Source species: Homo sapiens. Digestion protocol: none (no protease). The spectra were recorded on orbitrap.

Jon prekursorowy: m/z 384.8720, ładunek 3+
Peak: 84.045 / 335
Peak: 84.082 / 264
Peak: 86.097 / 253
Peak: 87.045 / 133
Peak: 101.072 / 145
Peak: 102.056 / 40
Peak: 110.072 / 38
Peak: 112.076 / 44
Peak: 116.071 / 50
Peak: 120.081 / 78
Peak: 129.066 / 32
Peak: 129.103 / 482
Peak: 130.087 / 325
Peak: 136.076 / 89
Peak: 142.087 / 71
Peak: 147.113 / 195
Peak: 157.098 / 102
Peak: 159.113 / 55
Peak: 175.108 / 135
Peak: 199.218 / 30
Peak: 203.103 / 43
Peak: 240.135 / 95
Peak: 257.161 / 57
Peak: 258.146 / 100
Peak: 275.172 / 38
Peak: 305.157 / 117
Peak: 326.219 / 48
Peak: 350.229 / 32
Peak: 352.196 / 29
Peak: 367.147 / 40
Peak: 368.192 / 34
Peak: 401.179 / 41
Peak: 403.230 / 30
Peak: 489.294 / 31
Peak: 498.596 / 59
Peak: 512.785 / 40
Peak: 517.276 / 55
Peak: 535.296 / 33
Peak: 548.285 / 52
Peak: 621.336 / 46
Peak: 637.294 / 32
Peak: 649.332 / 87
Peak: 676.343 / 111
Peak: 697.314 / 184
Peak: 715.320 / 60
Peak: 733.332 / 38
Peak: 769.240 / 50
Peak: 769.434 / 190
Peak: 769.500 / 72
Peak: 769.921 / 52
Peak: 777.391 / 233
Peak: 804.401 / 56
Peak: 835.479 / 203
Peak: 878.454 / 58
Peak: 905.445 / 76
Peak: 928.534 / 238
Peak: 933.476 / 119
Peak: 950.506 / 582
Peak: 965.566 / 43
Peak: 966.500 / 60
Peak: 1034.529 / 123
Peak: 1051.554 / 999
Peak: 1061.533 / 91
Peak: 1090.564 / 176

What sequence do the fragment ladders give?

Precursor at m/z 384.8720 and 3+, hence neutral mass 1151.594 Da.

y series, read from the C-terminus, starting from water plus a proton (19.018):
y1 147.113: +128.095 = K
y2 275.172: +128.059 = Q
y3 403.230: +128.058 = Q
y? 835.479: +432.249 = a gap, left open
y? 950.506: +115.027 = D
y? 1051.554: +101.048 = T
Step from the last y ion to MH+: 101.05 = T

b ladder from the N-terminus, baseline proton = 1.007:
b2 203.103: +202.096 = a gap that could be A + M, or C + V, or T + T
b? 637.294: +434.191 = a gap, left open

Given the precursor mass, the b ion at 637.294 and the y ion at 835.479 break bonds that are 319.16 apart: a gap that could be R + Y
Given the precursor mass, the b ion at 637.294 and the y ion at 403.230 break bonds that are 113.08 apart: L/I

Reading, N- to C-terminus: TTD{319.16}LQQK (unresolved stretches are given as masses). Mass does not tell L from I, so L stands for either.

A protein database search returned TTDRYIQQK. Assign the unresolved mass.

- RY: calculated 319.164, observed 319.16
Calculated mass 1151.593 Da; observed 1151.594 Da.

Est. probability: 0.99
Fragment assignments: 1051.55 (y8), 950.51 (y7), 129.10 (y1-H2O), 84.05 (imm Q-NH3), 130.09 (y1-NH3), 84.08 (imm K-NH3), 86.10 (imm L/I), 835.48 (y6), 147.11 (y1), 101.07 (imm Q), 175.11 (a2), 1034.53 (y8-NH3), 933.48 (y7-NH3), 258.15 (y2-NH3), 136.08 (imm Y), 257.16 (y2-H2O), 517.28 (y8-H2O^2+), 548.29 (int DRYI), 203.10 (b2), 275.17 (y2), 637.29 (b5), 403.23 (y3)